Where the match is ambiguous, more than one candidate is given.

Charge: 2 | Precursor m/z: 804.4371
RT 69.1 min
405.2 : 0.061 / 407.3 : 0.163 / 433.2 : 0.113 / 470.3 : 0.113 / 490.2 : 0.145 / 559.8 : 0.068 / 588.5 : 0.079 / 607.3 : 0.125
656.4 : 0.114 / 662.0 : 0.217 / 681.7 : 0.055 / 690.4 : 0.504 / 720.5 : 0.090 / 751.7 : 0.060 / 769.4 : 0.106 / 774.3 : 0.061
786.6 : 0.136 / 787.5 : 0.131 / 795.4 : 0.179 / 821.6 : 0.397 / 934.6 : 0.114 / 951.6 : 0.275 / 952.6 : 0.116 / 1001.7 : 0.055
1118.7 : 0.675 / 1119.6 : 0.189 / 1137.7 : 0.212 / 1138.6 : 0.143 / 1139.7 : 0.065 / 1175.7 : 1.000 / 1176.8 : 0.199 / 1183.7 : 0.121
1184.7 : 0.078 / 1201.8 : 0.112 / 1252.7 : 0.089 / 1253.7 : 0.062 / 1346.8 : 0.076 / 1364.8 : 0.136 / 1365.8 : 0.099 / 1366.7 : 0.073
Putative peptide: DLGFGPSITLTVYPK
Match confidence: very strong, 99%
Mass error: -0.6 ppm; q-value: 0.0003; Order taken from the database: D1-L2, P6-S7, T11-V12, P14-K15
Peak annotations: 407.3 -> y3 +YPK | 607.3 -> y5 +TV | 720.5 -> y6 +L | 821.6 -> y7 +T | 934.6 -> y8 +I | 1118.7 -> y10 +PS | 559.8 -> y10++ | 1175.7 -> y11 +G | 588.5 -> y11++ | 662.0 -> y12++ +F | 690.4 -> y13++ +G | 433.2 -> b4 | 490.2 -> b5 +G | 1001.7 -> b10 | 1201.8 -> b12 +TV | 1364.8 -> b13 +Y | 681.7 -> y13-H2O++ | 656.4 -> b7-H2O | 769.4 -> b8-H2O | 1183.7 -> b12-H2O | 1346.8 -> b13-H2O | 405.2 -> a4 | 795.4 -> p-H2O++ | 1119.6 -> y10 M+1 | 1176.8 -> y11 M+1 | 1184.7 -> b12-H2O M+1 | 1365.8 -> b13 M+1

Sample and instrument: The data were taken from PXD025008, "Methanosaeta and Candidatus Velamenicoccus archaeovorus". Sample details: run type: fraction series; organism: Methanosaeta and Candidatus Velamenicoccus archaeovorus (enrichment culture); material: cells; medium: methanogenic medium with limonene as carbon source; extract: 10 000 S pellet (10kS cells); fraction: gel slice 10. Enzymatic digestion was performed using trypsin. Note that the data were acquired on LTQ Orbitrap Velos with CID fragmentation. Fragment masses are of low resolution, good to about 0.5 m/z.